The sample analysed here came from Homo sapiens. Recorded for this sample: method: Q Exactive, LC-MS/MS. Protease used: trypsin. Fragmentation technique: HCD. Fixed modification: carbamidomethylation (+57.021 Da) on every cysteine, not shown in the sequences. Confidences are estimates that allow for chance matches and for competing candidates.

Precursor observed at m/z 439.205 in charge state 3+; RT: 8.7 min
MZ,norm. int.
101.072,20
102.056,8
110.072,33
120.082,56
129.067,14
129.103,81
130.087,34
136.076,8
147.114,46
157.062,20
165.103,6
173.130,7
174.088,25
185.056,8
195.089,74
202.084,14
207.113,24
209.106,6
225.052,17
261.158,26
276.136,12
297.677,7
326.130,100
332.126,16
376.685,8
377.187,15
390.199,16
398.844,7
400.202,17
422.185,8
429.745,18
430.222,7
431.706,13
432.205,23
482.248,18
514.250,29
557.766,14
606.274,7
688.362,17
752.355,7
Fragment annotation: 147.11: y1, 261.16: y2, 390.20: y3, 752.36: y6, 376.69: y6++, 514.25: y8++, 557.77: y9++, 202.08: b2, 129.10: y1-H2O, 130.09: y1-NH3, 688.36: y6-CH4SO, 431.71: y7-H2O++, 432.21: y7-NH3++, 482.25: y8-CH4SO++, 185.06: b2-NH3, 174.09: a2, 101.07: imm. Q, 102.06: imm. E, 120.08: imm. F
Proposed sequence: NSSFQSM[Oxidation]KENK
Estimated probability: 99%
Lower-ranked matches: nothing close
Calculated monoisotopic mass: 1314.5874 Da
Intensity explained: 52%
From protein: Sulfotransferase 2A1 (SULT2A1, Q06520)
Protein positions: 217-227
Organism: Homo sapiens
Observed mass: 1314.593 Da